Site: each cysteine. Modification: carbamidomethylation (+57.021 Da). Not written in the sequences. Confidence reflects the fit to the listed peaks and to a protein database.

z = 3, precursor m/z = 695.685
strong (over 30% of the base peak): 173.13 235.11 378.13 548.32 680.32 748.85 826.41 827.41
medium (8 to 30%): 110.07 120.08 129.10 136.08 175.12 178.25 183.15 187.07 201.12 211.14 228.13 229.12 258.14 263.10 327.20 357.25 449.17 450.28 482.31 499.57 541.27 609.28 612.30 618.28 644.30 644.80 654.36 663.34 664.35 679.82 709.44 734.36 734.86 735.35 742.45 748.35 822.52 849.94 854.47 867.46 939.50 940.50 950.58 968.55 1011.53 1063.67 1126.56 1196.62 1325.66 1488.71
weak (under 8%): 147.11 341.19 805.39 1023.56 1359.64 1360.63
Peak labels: 110.07 immonium H, 129.10 y1-H2O, 136.08 immonium Y, 147.11 y1, 173.13 a2, 201.12 b2, 258.14 b3, 341.19 y3, 541.27 y5, 654.36 y6, 663.34 y12^2, 849.94 y15^2, 854.47 y8, 1196.62 y11, 1325.66 y12, 1488.71 y13
Proposed sequence: SLGEPLYEDVQTVLAEHGK (98%)
Theoretical neutral mass: 2084.0426 Da
Organism: Moorella thermoacetica

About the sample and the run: Biological source: Moorella thermoacetica ATCC 39073. Digestion of the proteins employed trypsin. Precursors were fragmented using HCD; instrument: Orbitrap Fusion Lumos.